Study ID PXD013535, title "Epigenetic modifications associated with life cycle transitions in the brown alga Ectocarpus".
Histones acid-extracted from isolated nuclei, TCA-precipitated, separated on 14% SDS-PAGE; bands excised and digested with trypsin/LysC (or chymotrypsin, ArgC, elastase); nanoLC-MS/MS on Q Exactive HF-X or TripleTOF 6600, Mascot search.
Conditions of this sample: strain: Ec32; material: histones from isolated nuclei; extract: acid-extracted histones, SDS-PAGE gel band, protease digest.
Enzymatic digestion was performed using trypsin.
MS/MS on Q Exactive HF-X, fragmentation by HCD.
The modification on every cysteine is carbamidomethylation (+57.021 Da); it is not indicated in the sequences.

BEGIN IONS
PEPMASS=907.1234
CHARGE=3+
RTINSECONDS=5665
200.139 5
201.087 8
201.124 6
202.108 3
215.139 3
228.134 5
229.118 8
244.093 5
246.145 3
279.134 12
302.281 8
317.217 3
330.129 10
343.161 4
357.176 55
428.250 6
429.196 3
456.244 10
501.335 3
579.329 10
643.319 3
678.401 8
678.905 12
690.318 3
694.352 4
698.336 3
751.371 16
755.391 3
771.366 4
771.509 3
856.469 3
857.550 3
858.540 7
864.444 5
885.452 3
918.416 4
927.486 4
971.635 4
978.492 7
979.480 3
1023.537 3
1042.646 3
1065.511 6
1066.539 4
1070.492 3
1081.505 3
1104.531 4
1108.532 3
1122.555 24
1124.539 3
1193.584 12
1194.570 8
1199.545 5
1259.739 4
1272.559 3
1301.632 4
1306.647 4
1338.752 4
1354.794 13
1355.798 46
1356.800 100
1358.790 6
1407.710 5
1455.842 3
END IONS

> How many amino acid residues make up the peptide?
Its length is 27 residues.

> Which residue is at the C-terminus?
Arginine (R)

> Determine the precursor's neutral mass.
By the relation M = (m/z − 1.00728) × 3, M is 2718.348 Da.

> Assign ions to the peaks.
201.087: b2
330.129: b3
343.161: internal LGN[Deamidated]G
429.196: b4
579.329: y5
694.352: y6
751.371: y7
864.444: y8
978.492: y9
1065.511: y10
1070.492: b11
1104.531: y11-H2O
1122.555: y11
1193.584: y12
1199.545: b12
1306.647: y13
1407.710: y14

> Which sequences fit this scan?
1. AEEVANSNALAEITLAGSNLGN[Deamidated]GSFLR (98%)

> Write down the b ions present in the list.
b2, b3, b4, b11 and b12.

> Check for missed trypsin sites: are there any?
None.